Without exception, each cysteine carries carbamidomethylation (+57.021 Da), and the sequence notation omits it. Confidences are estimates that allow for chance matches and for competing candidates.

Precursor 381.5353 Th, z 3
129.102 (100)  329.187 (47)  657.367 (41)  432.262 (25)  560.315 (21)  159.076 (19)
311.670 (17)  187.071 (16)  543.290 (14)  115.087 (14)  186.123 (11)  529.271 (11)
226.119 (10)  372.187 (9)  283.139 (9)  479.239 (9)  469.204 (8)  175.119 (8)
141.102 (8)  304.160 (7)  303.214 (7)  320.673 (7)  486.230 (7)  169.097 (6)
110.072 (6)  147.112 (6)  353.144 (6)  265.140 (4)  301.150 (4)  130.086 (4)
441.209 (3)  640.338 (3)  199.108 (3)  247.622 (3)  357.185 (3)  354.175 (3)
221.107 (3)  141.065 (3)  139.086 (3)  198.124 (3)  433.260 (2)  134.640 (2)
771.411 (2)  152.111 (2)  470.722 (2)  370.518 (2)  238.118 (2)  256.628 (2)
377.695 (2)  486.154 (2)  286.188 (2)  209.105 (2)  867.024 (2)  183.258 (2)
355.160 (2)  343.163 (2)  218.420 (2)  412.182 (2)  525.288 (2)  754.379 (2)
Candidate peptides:
#1 GKDANPQERK, probability 0.99
Elemental formula: C46H79N17O17 | Error: +0.1 ppm | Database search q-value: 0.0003 | Source protein: Scinderin (SCIN, Q9Y6U3) | Residues: 298-307 | Species: Homo sapiens | Order taken from the database: Q7-E8
Assignments:
ion	m/z
y1-H2O	129.102
y1-NH3	130.086
y1	147.112
y2++	152.111
int DA-CO	159.076
b2-NH3	169.097
b2	186.123
int DA	187.071
int PQ-CO	198.124
int PQ	226.119
b3-H2O	283.139
y2-NH3	286.188
b3	301.150
y2	303.214
y5-NH3++	320.673
y5++	329.187
b4-H2O	354.175
b4-NH3	355.160
b4	372.187
y6-NH3++	377.695
b8-NH3++	412.182
b5-NH3	469.204
y8-NH3++	470.722
y8++	479.239
b5	486.230
y9++	543.290
y4	560.315
y5-NH3	640.338
y5	657.367
y6-NH3	754.379
y6	771.411

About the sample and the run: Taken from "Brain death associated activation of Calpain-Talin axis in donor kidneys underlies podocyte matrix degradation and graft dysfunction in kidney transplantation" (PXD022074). Sample from Homo sapiens. Proteolytic enzyme: trypsin. Spectrometer: Q Exactive HF.